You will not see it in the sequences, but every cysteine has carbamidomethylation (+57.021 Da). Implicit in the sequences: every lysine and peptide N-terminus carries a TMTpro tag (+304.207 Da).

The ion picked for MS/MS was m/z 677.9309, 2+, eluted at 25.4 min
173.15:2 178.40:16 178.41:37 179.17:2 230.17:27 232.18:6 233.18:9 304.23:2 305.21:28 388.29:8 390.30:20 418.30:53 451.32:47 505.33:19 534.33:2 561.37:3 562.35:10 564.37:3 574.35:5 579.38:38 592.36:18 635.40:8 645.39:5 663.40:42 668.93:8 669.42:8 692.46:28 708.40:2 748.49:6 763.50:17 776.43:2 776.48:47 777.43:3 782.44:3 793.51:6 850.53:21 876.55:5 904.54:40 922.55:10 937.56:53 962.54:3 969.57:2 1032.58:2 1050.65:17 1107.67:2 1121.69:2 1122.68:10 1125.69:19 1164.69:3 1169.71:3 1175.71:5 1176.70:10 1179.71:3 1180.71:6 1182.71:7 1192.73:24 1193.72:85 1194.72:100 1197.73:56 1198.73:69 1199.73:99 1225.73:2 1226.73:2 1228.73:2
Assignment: LSSALQK
Match probability: 99%
Other contenders: nothing close
Calculated monoisotopic mass: 1353.8477 Da
Mass error: -0.3 ppm
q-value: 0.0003
Source protein: Tuftelin-interacting protein 11 (TFIP11, Q9UBB9)
Precursor neutral mass: 1353.847 Da
Assigned peaks: [(305.21, "whole tag"), (390.30, "a1"), (418.30, "b1"), (451.32, "y1"), (505.33, "b2"), (561.37, "y2-H2O"), (562.35, "y2-NH3"), (564.37, "a3"), (574.35, "b3-H2O"), (579.38, "y2"), (592.36, "b3"), (635.40, "a4"), (645.39, "b4-H2O"), (663.40, "b4"), (668.93, "prec-H2O(2+)"), (669.42, "prec-NH3(2+)"), (692.46, "y3"), (748.49, "a5"), (763.50, "y4"), (776.48, "b5"), (850.53, "y5"), (876.55, "a6"), (904.54, "b6"), (937.56, "y6")]

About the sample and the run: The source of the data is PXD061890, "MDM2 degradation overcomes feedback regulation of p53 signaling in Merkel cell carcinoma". Sample source (organism): Homo sapiens. Cells lysed in 8 M urea/EPPS, reduced (TCEP), alkylated (iodoacetamide), methanol-chloroform precipitated, trypsin digested, TMT labelled and fractionated; analysed on Orbitrap Fusion Lumos. Enzymatic digestion was performed using trypsin. Spectra were recorded on Orbitrap Fusion Lumos using HCD fragmentation.